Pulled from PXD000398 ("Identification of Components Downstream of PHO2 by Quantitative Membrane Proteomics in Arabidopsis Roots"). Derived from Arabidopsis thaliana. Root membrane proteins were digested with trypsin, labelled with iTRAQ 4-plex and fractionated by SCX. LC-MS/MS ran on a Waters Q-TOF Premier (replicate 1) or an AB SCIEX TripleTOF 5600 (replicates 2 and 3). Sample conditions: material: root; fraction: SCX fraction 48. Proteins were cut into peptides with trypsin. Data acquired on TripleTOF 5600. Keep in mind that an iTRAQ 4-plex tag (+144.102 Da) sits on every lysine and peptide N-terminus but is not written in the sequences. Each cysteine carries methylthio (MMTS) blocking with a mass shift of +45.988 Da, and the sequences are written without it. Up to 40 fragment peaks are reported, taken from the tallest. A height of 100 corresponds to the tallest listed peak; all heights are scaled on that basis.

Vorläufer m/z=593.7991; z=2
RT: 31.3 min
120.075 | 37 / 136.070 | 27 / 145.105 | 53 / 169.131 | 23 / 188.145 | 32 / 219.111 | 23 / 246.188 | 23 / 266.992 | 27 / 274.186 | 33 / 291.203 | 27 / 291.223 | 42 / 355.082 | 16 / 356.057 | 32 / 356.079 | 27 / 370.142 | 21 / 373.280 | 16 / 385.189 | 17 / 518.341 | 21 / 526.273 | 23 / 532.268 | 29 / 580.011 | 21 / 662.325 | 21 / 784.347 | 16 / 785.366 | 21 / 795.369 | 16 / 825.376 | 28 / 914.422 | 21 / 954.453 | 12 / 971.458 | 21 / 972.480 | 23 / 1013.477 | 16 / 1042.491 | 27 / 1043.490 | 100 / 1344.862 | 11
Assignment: AFYEEEVR
Estimated probability: 90%
Modifications: only the fixed ones
Molecular formula: C51[13C]3H79N12[15N]O17
Error: +4.1 ppm
Explained intensity: 12%
Bond coverage: 4 of 7
Neutral mass: 1185.584 Da
Order taken from the database: F2-Y3, V7-R8
Peak labels: 274.186 = y2, 526.273 = b3, 532.268 = y4, 971.458 = y7